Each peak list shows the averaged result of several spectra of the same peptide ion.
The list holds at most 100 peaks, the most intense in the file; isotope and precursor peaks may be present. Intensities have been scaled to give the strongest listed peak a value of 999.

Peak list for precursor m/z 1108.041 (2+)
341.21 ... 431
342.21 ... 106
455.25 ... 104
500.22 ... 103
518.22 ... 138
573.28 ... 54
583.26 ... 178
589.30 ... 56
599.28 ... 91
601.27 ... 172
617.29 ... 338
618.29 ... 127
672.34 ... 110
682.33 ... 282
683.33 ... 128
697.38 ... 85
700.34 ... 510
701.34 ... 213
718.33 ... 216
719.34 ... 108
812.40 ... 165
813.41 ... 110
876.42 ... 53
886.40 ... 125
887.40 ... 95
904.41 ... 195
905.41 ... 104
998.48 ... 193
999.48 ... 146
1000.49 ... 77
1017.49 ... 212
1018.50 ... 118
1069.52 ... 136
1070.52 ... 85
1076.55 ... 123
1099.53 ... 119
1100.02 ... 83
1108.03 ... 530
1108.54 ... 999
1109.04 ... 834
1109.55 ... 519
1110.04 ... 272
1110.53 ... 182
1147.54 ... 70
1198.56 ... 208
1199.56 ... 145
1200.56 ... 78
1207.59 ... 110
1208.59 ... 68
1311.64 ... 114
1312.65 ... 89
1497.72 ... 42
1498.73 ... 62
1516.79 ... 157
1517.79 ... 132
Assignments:
* 341.21 = y3
* 342.21 = y3 isotope
* 455.25 = y4
* 500.22 = b5-H2O
* 518.22 = b5
* 589.30 = a6
* 599.28 = b6-H2O
* 617.29 = b6
* 618.29 = b6 isotope
* 697.38 = y6
* 718.33 = b7
* 719.34 = b7 isotope
* 812.40 = y7
* 813.41 = y7 isotope
* 876.42 = a8
* 886.40 = b8-H2O
* 887.40 = b8-H2O isotope
* 904.41 = b8
* 905.41 = b8 isotope
* 998.48 = y8
* 999.48 = y8 isotope
* 1000.49 = y8 2nd isotope
* 1017.49 = b9
* 1018.50 = b9 isotope
* 1069.52 = y9
* 1070.52 = y9 isotope
* 1108.03 = precursor 2+
* 1108.54 = precursor 2+ isotope
* 1109.04 = precursor 2+ 2nd isotope
* 1109.55 = precursor 2+ 3rd isotope
* 1198.56 = y10
* 1199.56 = y10 isotope
* 1200.56 = y10 2nd isotope
* 1311.64 = y11
* 1312.65 = y11 isotope
* 1497.72 = y12
* 1498.73 = y12 isotope
Proposed sequence: LADSMVTWIEAWDELNPPK
Match probability: 99%
Modifications: none | Chemical formula: C101H151N23O31S | Monoisotopic mass: 2214.0667 Da | Bond coverage: 11 of 18 | Stretches of unproven order: L1-M5, E14-L15, P17-K19

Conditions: Organism of origin: Zea mays. Fragmentation type: CID.